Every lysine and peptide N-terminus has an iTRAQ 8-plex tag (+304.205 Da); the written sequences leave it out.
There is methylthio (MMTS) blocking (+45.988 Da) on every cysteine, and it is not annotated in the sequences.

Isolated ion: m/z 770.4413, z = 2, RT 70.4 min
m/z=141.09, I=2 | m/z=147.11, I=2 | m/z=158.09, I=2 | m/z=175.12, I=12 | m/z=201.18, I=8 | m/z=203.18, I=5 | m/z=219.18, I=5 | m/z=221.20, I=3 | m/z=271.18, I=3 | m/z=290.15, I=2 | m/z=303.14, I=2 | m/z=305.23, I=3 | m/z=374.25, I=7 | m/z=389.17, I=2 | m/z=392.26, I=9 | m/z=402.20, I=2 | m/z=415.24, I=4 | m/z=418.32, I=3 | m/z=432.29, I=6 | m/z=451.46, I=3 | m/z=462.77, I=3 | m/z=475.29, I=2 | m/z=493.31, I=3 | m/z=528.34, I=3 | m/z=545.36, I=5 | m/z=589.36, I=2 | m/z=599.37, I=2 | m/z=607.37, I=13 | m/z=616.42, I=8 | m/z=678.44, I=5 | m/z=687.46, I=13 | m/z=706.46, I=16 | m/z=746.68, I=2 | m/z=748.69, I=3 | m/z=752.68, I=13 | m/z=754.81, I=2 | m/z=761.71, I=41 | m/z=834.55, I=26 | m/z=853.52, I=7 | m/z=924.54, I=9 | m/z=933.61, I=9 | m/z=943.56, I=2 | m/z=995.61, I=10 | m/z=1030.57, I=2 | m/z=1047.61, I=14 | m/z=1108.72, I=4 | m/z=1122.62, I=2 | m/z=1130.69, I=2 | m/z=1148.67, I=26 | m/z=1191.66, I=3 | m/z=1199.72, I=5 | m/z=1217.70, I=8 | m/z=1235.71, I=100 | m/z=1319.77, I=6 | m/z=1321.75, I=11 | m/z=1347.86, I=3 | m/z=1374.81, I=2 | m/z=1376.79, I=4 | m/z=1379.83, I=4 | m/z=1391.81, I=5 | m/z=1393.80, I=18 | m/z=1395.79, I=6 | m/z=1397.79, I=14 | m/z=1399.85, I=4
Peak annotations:
ion	m/z
y1+ +R	175.12
y4+ +GSL	432.29
y5+ +L	545.36
y6+ +A	616.42
y7+ +A	687.46
y8+ +F	834.55
y9+ +V	933.61
y10+ +N	1047.61
y11+ +T	1148.67
b1+ +S	392.26
b2+ +T	493.31
b3+ +N	607.37
b4+ +V	706.46
b5+ +F	853.52
b6+ +A	924.54
b7+ +A	995.61
b8+ +L	1108.72
y1-NH3+	158.09
y2-NH3+	271.18
y4-NH3+	415.24
y5-NH3+	528.34
y6-NH3+	599.37
y10-NH3+	1030.57
y11-H2O+	1130.69
b2-H2O+	475.29
b3-H2O+	589.36
b10-NH3+	1235.71
b11-H2O+	1347.86
a4+	678.44
precursor-H2O++	761.71
Interpretation: STNVFAALGSLR, 99%
Modified residues: only the fixed ones
Theoretical neutral mass: 1538.8723 Da
Precursor mass error: -2.8 ppm
Backbone bonds with an ion: 9 of 11
Neutral mass: 1538.868 Da
Peptide ends: one end was not made by the enzyme

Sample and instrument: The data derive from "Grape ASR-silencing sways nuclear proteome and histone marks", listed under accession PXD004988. The sample was obtained from Vitis vinifera. The sample: strain: 41B embryogenic cell line; material: nuclei of embryogenic suspension cells; medium: half-strength MS medium with glycerol, maltose and naphthoxyacetic acid; extract: NaCl fraction (nucleosolic proteins); itraq mix: wild type (4 channels) and VvMSA-RNAi (4 channels). Digest: trypsin. Measurements were performed with LTQ Orbitrap Velos as the instrument. Fragment m/z values are accurate only to about 0.5.